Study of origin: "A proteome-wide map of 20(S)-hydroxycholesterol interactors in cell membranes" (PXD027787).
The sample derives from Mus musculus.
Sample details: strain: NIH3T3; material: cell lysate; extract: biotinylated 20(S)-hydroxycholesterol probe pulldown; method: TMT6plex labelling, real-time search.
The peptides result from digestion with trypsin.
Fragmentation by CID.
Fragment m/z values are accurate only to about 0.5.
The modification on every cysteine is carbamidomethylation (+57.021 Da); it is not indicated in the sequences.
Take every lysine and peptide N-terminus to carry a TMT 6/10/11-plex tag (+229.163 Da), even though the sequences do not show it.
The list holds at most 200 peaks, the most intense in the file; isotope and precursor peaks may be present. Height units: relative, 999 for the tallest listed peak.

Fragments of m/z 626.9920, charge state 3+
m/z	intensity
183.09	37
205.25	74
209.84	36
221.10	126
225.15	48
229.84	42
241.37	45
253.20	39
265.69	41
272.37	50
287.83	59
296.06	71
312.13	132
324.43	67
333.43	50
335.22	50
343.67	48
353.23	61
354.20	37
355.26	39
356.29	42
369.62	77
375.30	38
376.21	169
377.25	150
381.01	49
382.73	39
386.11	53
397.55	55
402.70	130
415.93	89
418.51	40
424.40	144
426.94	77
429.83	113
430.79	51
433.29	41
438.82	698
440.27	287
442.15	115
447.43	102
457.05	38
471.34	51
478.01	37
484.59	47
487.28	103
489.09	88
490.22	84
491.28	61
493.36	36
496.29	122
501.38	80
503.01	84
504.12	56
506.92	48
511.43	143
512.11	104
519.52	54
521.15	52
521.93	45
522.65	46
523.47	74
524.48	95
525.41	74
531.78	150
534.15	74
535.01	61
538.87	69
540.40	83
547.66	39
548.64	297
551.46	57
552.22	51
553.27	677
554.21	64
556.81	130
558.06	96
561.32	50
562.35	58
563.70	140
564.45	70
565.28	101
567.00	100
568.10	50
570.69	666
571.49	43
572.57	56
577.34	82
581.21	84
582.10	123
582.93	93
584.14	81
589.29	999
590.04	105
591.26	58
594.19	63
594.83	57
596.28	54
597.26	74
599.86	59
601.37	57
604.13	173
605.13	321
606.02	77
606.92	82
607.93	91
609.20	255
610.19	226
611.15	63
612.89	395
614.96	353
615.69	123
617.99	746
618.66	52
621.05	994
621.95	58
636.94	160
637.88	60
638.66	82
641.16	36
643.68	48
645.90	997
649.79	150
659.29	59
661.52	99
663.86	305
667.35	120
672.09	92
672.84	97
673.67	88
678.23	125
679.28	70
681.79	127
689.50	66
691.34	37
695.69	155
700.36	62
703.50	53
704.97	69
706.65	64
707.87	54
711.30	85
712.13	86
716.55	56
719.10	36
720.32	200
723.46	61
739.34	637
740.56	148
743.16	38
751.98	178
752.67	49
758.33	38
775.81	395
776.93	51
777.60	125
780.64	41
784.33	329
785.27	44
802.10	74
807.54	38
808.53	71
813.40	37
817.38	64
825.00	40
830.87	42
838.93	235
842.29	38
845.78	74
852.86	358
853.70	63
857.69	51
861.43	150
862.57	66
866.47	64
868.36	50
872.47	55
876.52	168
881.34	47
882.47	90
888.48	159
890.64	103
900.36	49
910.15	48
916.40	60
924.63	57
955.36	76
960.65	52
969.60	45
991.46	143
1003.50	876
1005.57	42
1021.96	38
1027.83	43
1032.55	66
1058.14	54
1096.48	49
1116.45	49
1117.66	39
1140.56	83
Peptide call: FPDWLDHWLQHR (very high, 99%)
Modified residues: only the fixed ones; Formula: C87[13C]4H124N23[15N]O20; Calculated mass: 1877.9528 Da; Mass error: +0.7 ppm; Intensity explained: 37%; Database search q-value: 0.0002; Measured neutral mass: 1877.954 Da; Residues whose order the peaks leave open: P2-D3, W4-L5
Fragment matches: 312.13 y2, 440.27 y3, 553.27 y4, 739.34 y5, 876.52 y6, 438.82 y6 2+, 991.46 y7, 496.29 y7 2+, 645.90 y9 2+, 751.98 y11 2+, 589.29 b3, 888.48 b5, 1003.50 b6, 1140.56 b7, 570.69 b7 2+, 663.86 b8 2+, 720.32 b9 2+, 784.33 b10 2+, 852.86 b11 2+, 561.32 a3, 621.05 prec-H2O 3+, 554.21 y4 isotope